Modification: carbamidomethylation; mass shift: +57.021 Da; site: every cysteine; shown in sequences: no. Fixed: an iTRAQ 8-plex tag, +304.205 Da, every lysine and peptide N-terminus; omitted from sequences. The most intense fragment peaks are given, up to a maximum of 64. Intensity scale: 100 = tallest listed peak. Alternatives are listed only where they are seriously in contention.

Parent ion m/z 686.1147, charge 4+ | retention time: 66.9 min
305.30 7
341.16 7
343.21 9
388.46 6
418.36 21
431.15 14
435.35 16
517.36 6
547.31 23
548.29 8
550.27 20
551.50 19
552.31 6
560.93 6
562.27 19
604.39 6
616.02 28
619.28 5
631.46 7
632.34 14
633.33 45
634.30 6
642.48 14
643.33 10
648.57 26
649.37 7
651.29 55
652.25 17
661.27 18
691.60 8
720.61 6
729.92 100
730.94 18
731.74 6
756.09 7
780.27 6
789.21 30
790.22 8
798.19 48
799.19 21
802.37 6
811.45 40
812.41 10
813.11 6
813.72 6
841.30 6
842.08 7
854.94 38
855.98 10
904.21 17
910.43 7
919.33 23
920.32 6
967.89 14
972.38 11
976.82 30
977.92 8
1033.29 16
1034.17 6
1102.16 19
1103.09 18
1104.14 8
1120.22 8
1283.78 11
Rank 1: LEELDESYVEKFTDFLR
Probability correct: 0.99
Mods: only the fixed ones; Chemical formula: C111[13C]14H193N27[15N]2O39; Intensity explained: 62%; Cleavages seen: 13 of 16; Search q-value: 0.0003; Protein match: Exportin-6 (Xpo6, A6I931)
Annotation: 435.35 (y3) | 550.27 (y4) | 651.29 (y5) | 798.19 (y6) | 616.02 (y7^2) | 729.92 (y9^2) | 811.45 (y10^2) | 854.94 (y11^2) | 919.33 (y12^2) | 976.82 (y13^2) | 418.36 (b1) | 547.31 (b2) | 789.21 (b4) | 642.48 (b8^2) | 691.60 (b9^2) | 972.38 (b11^2) | 780.27 (y6-H2O) | 802.37 (y10-H2O^2) | 910.43 (y12-H2O^2) | 633.33 (b8-H2O^2 or y5-H2O) | 1033.29 (b6 or y14^2) | 548.29 (b2 isotope) | 652.25 (y5 isotope) | 790.22 (b4 isotope) | 799.19 (y6 isotope)

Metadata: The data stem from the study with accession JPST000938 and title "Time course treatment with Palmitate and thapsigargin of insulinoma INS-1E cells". Sampled organism(s): Rattus rattus. The sample: material: INS-1E insulinoma cells; strain: INS-1E. The protease used was trypsin. Run on LTQ Orbitrap Velos, fragmented with CID. Fragment tolerance: 0.5 m/z.